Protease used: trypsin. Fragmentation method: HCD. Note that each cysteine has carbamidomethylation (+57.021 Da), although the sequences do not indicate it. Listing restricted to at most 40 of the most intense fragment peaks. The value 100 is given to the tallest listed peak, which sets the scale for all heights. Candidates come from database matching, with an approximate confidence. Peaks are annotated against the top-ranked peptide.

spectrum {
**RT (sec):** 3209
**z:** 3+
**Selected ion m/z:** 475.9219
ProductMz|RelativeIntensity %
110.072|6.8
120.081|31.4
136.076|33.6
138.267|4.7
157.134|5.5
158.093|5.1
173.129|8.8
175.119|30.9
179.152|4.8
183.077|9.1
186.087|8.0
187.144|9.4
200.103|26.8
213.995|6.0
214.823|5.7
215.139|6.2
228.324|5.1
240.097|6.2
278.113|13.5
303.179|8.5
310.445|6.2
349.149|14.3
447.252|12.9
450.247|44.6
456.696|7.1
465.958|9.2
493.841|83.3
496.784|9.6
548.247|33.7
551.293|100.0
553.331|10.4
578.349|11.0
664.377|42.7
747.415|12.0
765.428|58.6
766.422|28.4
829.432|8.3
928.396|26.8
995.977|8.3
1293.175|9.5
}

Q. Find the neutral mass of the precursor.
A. 1424.744 Da. Working: subtract the proton mass 1.00728 from the m/z, then multiply by 3.

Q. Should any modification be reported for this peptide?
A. None.

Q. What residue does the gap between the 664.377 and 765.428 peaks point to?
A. The observed gap, 101.051, agrees with the residue mass of threonine (T), 101.048.

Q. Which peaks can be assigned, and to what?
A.
- 175.12: y1 +R
- 303.18: y2 +Q
- 450.25: y3 +F
- 551.29: y4 +T
- 664.38: y5 +L
- 765.43: y6 +T
- 200.10: b2 +AQ
- 548.25: b5 +YNA
- 158.09: y1-17
- 747.42: y6-18
- 183.08: b2-17
- 186.09: int(NA)
- 187.14: int(LT-28)
- 215.14: int(LT)
- 278.11: int(YN)
- 349.15: int(YNA)
- 120.08: Imm-F
- 136.08: Imm-Y

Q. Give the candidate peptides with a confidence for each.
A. AQYNALTLTFQR
P(correct): 99%

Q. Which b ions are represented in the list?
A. b2 and b5.